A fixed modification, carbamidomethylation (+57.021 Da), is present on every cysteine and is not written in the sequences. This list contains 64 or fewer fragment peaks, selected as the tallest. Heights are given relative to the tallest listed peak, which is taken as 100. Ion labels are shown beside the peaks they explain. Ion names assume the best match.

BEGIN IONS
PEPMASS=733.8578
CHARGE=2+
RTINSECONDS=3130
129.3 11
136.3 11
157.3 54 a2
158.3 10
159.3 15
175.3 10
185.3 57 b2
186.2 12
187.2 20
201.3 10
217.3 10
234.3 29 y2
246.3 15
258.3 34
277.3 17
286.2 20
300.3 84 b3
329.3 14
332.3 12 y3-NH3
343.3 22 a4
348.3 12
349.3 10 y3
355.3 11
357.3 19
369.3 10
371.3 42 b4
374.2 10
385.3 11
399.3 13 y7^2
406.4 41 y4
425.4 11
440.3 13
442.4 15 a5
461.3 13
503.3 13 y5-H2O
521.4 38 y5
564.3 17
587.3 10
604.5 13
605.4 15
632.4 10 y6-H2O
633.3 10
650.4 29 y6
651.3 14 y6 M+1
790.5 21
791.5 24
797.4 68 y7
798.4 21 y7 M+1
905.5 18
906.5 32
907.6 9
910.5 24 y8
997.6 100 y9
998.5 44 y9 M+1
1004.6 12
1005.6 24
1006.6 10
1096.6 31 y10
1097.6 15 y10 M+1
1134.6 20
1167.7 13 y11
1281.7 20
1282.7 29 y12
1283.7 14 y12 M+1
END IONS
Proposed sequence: LADAVSIFEDGN(deam)SK (strong, 95%)
Monoisotopic mass: 1465.6937 Da; Share of listed intensity explained: 59%; Bond coverage: 11 of 13; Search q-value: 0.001; Source protein: Uncharacterized protein (Tb09.160.4750, Q38ET1); Species: Trypanosoma brucei

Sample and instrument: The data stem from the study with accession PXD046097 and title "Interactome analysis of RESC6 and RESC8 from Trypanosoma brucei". This sample is of Trypanosoma brucei origin. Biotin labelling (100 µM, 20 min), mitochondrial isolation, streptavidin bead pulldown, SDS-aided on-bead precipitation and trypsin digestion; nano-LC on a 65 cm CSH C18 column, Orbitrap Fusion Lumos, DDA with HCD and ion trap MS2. Sample conditions: strain: procyclic form 29-13; material: mitochondrial extract; extract: streptavidin pulldown of biotinylated proteins; genotype: RESC8-TurboID, RESC14 RNAi. Protease for the digest: trypsin. Note that the data were acquired on Orbitrap Fusion Lumos with HCD fragmentation. Expect fragment mass errors of up to 0.5 m/z.